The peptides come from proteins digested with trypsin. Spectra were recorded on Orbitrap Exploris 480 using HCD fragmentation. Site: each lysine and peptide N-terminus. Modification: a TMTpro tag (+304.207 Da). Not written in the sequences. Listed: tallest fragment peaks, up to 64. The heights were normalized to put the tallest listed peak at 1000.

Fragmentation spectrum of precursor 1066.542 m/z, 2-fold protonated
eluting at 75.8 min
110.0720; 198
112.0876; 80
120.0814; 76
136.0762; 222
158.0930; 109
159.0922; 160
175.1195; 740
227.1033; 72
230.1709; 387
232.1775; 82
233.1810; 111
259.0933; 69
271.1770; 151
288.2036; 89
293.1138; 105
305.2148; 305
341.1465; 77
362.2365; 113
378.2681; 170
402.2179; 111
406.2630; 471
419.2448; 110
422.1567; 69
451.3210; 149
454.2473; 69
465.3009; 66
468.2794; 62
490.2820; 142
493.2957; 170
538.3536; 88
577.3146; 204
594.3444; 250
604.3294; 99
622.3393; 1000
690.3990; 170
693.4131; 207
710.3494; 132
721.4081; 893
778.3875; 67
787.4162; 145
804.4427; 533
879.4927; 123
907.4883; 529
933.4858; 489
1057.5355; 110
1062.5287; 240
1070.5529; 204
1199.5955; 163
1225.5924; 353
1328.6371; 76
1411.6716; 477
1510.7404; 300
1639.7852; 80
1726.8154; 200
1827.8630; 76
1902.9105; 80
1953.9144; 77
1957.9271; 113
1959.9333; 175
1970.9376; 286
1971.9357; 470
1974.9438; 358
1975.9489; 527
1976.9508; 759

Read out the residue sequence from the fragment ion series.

With a charge of 2+, the precursor at m/z 1066.542 amounts to 2131.069 Da as a neutral molecule.

Take water plus a proton (19.018) as the start and read the y series from the C-terminus:
y1 175.1195: +156.1017 = R
y2 288.2036: +113.0841 = L/I
y3 419.2448: +131.0412 = M
y4 490.2820: +71.0372 = A
y5 577.3146: +87.0326 = S
y6 690.3990: +113.0844 = L/I
y7 804.4427: +114.0437 = N
y8 933.4858: +129.0431 = E
y9 1062.5287: +129.0429 = E
y10 1225.5924: +163.0637 = Y
y11 1411.6716: +186.0792 = W
y12 1510.7404: +99.0688 = V
y13 1639.7852: +129.0448 = E
y14 1726.8154: +87.0302 = S
Last y ion to MH+: 405.26 = T with the terminal +304.21

b fragments, read from the N-terminus, starting with one proton (1.007):
b1 406.2630: +405.2557 = T with the terminal +304.21
b2 493.2957: +87.0327 = S
b3 622.3393: +129.0436 = E
b4 721.4081: +99.0688 = V
b5 907.4883: +186.0802 = W
b6 1070.5529: +163.0646 = Y
b7 1199.5955: +129.0426 = E
b8 1328.6371: +129.0416 = E

Assigned peptide TSEVWYEENLSAMLR, theoretical mass 2131.058 Da. Note that the steps do not separate L from I.

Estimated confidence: confident
Fragment ions:
imm. R-NH3 112.0876
imm. Y 136.0762
y1-NH3+ 158.0930
imm. W 159.0922
y1+ 175.1195
internal EE 259.0933
y2-NH3+ 271.1770
y2+ 288.2036
internal YE 293.1138
cleaved tag 305.2148
a1+ 378.2681
y3-NH3+ 402.2179
b1+ 406.2630
y3+ 419.2448
internal YEE 422.1567
a2+ 465.3009
y4+ 490.2820
b2+ 493.2957
y5+ 577.3146
a3+ 594.3444
b3-H2O+ 604.3294
b3+ 622.3393
y6+ 690.3990
a4+ 693.4131
b4+ 721.4081
y7-NH3+ 787.4162
y7+ 804.4427
a5+ 879.4927
b5+ 907.4883
y8+ 933.4858
prec-H2O++ 1057.5355
y9+ 1062.5287
b6+ 1070.5529
b7+ 1199.5955
y10+ 1225.5924
b8+ 1328.6371
y11+ 1411.6716
y12+ 1510.7404
y13+ 1639.7852
y14+ 1726.8154
b13-NH3+ 1827.8630